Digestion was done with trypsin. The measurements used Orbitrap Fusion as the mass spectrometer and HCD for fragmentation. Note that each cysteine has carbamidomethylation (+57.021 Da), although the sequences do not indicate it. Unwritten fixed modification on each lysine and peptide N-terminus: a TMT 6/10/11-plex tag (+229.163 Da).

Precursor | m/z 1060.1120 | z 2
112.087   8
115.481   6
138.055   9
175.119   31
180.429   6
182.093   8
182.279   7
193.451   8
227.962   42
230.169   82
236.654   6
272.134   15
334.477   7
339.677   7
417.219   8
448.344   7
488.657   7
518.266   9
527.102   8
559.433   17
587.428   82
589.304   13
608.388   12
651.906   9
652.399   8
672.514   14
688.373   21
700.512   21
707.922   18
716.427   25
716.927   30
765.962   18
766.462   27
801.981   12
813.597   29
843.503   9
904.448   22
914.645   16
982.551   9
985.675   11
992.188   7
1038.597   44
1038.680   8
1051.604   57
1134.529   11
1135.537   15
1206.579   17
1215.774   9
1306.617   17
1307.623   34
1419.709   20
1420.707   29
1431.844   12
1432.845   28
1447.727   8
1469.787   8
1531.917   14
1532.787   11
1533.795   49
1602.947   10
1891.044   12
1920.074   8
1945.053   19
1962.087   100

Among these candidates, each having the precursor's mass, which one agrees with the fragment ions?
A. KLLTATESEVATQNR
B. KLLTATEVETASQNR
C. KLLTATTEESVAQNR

A (KLLTATESEVATQNR). How many b and y ions does each candidate match? 21 for A, 14 for B and 11 for C.

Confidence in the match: 99%
Assignments:
- 587.43: b1
- 230.17: whole tag
- 1051.60: prec-NH3^2
- 175.12: y1
- 716.93: b9^2 isotope
- 1420.71: y13 isotope
- 813.60: b3
- 766.46: b10^2 isotope
- 716.43: b9^2
- 904.45: y8
- 688.37: y6
- 700.51: b2
- 1419.71: y13
- 707.92: b9-NH3^2
- 765.96: b10^2
- 1306.62: y12
- 559.43: a1
- 914.65: b4
- 1135.54: y10 isotope
- 272.13: y2-NH3
- 672.51: a2
- 589.30: y5
- 608.39: b7^2
- 1431.84: b9
- 1532.79: y14
- 1134.53: y10
- 985.68: b5
- 1215.77: b7
- 651.91: b8^2
- 518.27: y4
- 417.22: y3
- 112.09: immonium R-NH3